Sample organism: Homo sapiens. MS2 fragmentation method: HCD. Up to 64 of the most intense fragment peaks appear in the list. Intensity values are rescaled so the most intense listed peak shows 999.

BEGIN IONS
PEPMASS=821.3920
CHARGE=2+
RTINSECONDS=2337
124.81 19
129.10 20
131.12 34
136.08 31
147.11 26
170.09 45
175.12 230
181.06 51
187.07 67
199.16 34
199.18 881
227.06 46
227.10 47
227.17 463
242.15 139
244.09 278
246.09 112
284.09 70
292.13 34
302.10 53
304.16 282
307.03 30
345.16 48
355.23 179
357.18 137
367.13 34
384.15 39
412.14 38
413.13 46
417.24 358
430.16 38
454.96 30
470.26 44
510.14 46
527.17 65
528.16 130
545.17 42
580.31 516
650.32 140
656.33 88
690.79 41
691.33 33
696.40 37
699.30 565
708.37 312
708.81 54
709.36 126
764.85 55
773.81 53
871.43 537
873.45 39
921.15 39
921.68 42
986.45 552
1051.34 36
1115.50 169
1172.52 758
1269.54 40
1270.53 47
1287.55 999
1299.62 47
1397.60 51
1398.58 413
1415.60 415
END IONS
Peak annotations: 175.12 = y1 +R, 304.16 = y2 +E, 417.24 = y3 +I, 580.31 = y4 +Y, 708.37 = y5 +Q, 871.43 = y6 +Y, 986.45 = y7 +D, 1115.50 = y8 +E, 1172.52 = y9 +G, 1287.55 = y10 +D, 1415.60 = y11 +Q, 764.85 = y12++ +L, 227.17 = b2 +IL, 355.23 = b3 +Q, 470.26 = b4 +D, 656.33 = b6 +GE, 1269.54 = y10-H2O, 1397.60 = y11-H2O, 1398.58 = y11-NH3, 699.30 = y11-H2O++, 199.18 = a2, 187.07 = internal GE, 242.15 = internal LQ, 244.09 = internal QD, 284.09 = internal DGE-H2O, 292.13 = internal YQ, 302.10 = internal DGE, 357.18 = internal LQD, 430.16 = internal QDGE, 136.08 = immonium Y
Proposed sequence: ILQDGEDYQYIER
Estimated confidence: 99%
Intensity explained: 84%
Organism: Homo sapiens
Measured neutral mass: 1640.769 Da
Residues whose order the peaks leave open: none